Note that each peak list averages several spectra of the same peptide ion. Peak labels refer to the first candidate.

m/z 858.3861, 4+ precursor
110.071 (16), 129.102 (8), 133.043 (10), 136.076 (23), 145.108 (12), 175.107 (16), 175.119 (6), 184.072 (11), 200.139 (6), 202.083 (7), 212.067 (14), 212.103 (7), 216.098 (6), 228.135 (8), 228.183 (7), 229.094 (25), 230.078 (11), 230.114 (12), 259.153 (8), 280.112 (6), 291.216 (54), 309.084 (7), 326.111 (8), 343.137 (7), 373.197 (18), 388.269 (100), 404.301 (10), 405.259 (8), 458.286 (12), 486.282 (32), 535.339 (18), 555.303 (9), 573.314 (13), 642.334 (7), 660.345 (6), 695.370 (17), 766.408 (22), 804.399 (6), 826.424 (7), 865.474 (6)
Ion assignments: y1 (291.216), y2 (388.269), y3 (535.339), y4 (695.370), y5 (766.408), y6 (865.474), b1 (259.153), b2 (373.197), b3 (486.282), b4 (573.314), b5 (660.345), b7 (804.399), b4-18 (555.303), b5-18 (642.334), a3 (458.286), internal NI-28 (200.139), internal DN-28 (202.083), internal TQ-18 (212.103), internal NI (228.135), internal NN (229.094), internal DN (230.078), internal TQ (230.114), internal NNN (343.137), Imm-C(cam) (133.043), intact tag (145.108)
Call: [iTRAQ4plex]-NNISSSGC[Carbamidomethyl]NGSDNNNNNNVTQTDVAC[Carbamidomethyl]FPK[iTRAQ4plex] [highly likely, 90%]
Chemical formula: C130[13C]6H216N44[15N]2O54S2 | Monoisotopic mass: 3429.5153 Da | Intensity explained: 74%

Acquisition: The specimen is from Plasmodium falciparum. How were the ions fragmented? By HCD.